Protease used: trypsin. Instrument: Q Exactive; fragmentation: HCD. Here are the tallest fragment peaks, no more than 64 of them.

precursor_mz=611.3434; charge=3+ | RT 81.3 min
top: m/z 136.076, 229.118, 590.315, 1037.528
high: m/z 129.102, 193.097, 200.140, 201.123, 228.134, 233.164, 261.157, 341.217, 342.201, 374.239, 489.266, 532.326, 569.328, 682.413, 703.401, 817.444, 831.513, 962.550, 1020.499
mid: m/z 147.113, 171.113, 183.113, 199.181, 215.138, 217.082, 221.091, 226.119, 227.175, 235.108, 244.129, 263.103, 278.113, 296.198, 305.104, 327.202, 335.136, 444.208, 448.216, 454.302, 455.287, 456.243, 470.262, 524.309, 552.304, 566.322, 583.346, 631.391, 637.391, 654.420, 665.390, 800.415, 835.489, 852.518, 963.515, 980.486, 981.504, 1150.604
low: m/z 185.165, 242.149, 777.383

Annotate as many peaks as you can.
147.113 y1 +K, 261.157 y2 +N, 374.239 y3 +I, 489.266 y4 +D, 590.315 y5 +T, 703.401 y6 +L, 817.444 y7 +N, 1037.528 y9 +GY, 1150.604 y10 +L, 229.118 b2 +VE, 342.201 b3 +L, 455.287 b4 +L, 569.328 b5 +N, 682.413 b6 +L, 852.518 b8 +LG, 129.102 y1-H2O, 244.129 y2-NH3, 800.415 y7-NH3, 1020.499 y9-NH3, 552.304 b5-NH3, 665.390 b6-NH3, 835.489 b8-NH3, 201.123 a2, 654.420 a6, 171.113 int(LG), 193.097 int(GY-CO), 199.181 int(LL-CO), 200.140 int(LN-CO), 215.138 int(LT), 217.082 int(TD), 221.091 int(GY), 227.175 int(LL), 228.134 int(LN), 278.113 int(YN), 335.136 int(GYN), 341.217 int(LLN), 444.208 int(NLTD), 448.216 int(LGYN), 454.302 int(LLNL), 470.262 int(ELLN), 136.076 imm Y

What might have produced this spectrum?
VELLNLLGYNLTDINK 0.99

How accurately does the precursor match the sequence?
Compared with the calculated m/z (611.3436), the error amounts to -0.4 ppm.

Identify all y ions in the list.
y1, y2, y3, y4, y5, y6, y7, y9 and y10.

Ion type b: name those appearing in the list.
b2, b3, b4, b5, b6 and b8.

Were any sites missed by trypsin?
No.